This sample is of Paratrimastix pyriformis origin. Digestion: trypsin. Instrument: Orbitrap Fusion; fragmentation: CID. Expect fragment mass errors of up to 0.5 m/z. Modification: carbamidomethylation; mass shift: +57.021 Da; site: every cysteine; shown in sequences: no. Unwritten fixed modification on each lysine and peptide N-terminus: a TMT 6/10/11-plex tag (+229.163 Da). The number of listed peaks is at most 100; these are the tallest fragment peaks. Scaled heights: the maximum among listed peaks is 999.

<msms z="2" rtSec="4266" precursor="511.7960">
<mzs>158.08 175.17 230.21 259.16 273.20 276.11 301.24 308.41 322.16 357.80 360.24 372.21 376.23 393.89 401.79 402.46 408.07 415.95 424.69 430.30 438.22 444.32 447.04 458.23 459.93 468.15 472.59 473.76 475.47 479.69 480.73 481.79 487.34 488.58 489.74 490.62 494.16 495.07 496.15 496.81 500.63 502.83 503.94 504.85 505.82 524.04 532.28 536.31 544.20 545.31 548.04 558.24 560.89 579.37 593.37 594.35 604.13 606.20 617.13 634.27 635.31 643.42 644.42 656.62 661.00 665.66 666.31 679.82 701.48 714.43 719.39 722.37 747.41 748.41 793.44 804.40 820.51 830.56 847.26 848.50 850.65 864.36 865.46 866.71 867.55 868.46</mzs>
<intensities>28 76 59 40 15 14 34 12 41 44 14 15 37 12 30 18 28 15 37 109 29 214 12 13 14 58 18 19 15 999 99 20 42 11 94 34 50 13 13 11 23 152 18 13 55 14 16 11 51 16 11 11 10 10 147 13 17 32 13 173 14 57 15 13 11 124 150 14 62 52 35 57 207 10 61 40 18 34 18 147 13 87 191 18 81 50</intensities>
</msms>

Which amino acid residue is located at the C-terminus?
R (arginine).

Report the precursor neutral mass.
It comes to 1021.577 Da, via (m/z − 1.00728) × 2.

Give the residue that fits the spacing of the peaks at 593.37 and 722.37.
Delta = 129.00; match: glutamate (E) (residue mass 129.04).

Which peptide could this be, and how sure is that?
AEGFLTR, 99%

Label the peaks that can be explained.
b5+ 747.41 | b4+ 634.27 | p-H2O++ 502.83 | b6+ 848.50 | y5+ 593.37 | b2+ 430.30 | y1+ 175.17 | y6+ 722.37 | b3+ 487.34 | y2-NH3+ 259.16 | b6-H2O+ 830.56 | b1+ 301.24 | y1-NH3+ 158.08 | b4+ isotope 635.31 | y5+ isotope 594.35 | b5+ isotope 748.41

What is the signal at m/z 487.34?
At m/z 487.34: b3+, corresponding to the first 3 residues (AEG), charge 1+.

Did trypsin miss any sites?
Missed cleavages: none.

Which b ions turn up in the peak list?
b1, b2, b3, b4, b5 and b6.